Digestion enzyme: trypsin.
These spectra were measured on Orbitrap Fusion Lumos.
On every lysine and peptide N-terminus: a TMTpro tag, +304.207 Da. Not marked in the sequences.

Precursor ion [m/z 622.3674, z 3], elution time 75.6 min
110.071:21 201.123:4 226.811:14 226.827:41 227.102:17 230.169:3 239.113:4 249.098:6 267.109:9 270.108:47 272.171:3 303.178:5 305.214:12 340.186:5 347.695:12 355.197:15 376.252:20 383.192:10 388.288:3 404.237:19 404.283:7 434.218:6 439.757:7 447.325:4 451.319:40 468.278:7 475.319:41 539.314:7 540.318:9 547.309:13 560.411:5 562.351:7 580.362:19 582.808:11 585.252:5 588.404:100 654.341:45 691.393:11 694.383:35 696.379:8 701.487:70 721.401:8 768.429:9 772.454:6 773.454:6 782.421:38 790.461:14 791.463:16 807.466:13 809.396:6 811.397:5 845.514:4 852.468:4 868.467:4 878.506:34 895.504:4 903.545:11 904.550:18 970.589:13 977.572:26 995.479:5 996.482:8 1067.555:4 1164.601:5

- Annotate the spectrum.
  y1 = 451.319, y2 = 580.362, y4 = 782.421, y5 = 895.504, y7 = 1067.555, y8 = 1164.601, y8++ = 582.808, b1 = 376.252, b2 = 475.319, b3 = 588.404, b4 = 701.487, b7 = 970.589, y2-H2O = 562.351, a2 = 447.325, a3 = 560.411, internal-PGD = 270.108, internal-LPGD = 383.192, internal-PGDLSD = 585.252, cleaved tag = 305.214

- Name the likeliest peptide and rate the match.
  AVLLPGDLSDEK (high)
Probably co-isolated: YADITGQDFLMQR, 3+, precursor 621.32. Ions: y2 = 303.178, y3 = 434.218, b2 = 539.314, b3 = 654.341, y6 = 809.396, b5 = 868.467